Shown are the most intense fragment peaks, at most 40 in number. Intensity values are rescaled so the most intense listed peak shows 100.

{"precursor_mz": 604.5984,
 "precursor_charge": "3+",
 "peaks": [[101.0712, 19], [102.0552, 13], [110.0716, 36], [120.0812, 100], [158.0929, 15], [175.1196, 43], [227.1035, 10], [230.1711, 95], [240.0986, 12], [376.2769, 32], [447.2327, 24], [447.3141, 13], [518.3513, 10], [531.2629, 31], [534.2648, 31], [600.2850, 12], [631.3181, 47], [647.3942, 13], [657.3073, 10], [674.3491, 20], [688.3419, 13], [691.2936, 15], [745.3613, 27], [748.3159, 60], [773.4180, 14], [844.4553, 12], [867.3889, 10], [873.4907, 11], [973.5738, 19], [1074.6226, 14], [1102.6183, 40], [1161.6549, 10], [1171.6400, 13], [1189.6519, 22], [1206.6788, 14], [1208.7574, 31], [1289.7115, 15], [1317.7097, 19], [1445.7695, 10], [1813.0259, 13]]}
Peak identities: y1 at 175.1196; y5 at 447.2327; y6 at 534.2648; y7 at 631.3181; y8 at 688.3419; y9 at 745.3613; b3 at 531.2629; b4 at 691.2936; b5 at 748.3159; y1-NH3 at 158.0929; imm E at 102.0552; imm F at 120.0812; cleaved tag at 230.1711
Proposed sequence: [TMT6plex]-EGDC[Carbamidomethyl]GFGDGGPSGASGR
Estimated confidence: 99%
Calculated mass: 1810.7743 Da
Mass error: -0.5 ppm
Intensity explained: 53%
Backbone bonds with an ion: 9 of 16
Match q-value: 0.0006
Protein: Carboxypeptidase D (CPD, O75976)
Protein positions: 192-208
Organism: Homo sapiens
Observed mass: 1810.773 Da
Residues whose order the peaks leave open: E1-D3, F6-D8, G13-G16

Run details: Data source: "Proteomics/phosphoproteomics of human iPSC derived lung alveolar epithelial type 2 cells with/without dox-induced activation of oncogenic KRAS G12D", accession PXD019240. This one is from Homo sapiens. Protease for the digest: trypsin. The mass spectrometer used for acquisition was Q Exactive HF-X. Processing: isotope clusters collapsed and converted to charge 1; other peaks left as measured.